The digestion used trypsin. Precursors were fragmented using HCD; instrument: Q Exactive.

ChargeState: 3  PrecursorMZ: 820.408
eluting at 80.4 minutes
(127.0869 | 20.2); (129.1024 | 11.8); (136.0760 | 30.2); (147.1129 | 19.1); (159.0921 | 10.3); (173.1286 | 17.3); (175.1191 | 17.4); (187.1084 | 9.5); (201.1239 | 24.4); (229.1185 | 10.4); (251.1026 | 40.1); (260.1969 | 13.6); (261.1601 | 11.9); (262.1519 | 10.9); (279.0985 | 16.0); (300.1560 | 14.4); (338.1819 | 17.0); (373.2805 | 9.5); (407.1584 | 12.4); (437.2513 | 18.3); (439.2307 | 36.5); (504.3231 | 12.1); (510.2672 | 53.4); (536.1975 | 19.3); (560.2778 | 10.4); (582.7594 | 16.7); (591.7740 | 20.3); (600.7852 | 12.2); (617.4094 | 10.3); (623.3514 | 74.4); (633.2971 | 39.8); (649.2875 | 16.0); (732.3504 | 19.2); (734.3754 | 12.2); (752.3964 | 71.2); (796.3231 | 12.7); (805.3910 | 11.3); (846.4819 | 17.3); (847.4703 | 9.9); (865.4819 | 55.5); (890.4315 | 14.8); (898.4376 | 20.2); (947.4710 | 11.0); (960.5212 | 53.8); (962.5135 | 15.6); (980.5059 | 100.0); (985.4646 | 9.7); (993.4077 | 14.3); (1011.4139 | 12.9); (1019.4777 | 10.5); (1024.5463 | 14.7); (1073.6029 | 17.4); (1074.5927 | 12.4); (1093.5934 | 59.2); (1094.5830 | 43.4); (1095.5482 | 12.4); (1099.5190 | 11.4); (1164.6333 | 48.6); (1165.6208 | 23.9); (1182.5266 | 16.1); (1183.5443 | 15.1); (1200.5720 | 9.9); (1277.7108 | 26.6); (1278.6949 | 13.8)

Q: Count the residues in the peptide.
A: 20 residues long.

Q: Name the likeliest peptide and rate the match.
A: DYQELM(ox)NTK(carb)LALDLEIATYR [fairly high, 90%]

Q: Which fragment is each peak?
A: 175.1191 = y1, 338.1819 = y2, 439.2307 = y3, 510.2672 = y4, 623.3514 = y5, 752.3964 = y6, 865.4819 = y7, 980.5059 = y8, 1093.5934 = y9, 1164.6333 = y10, 1277.7108 = y11, 962.5135 = y16++, 279.0985 = b2, 407.1584 = b3, 536.1975 = b4, 649.2875 = b5, 796.3231 = b6, 1011.4139 = b8, 1182.5266 = b9, 734.3754 = y6-H2O, 847.4703 = y7-H2O, 993.4077 = b8-H2O, 582.7594 = b9-H2O++, 251.1026 = a2, 201.1239 = int LD-CO, 229.1185 = int LD, 300.1560 = int ALD, 136.0760 = imm(Y)

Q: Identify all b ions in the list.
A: b2, b3, b4, b5, b6, b8 and b9.

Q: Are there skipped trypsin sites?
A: No missed sites.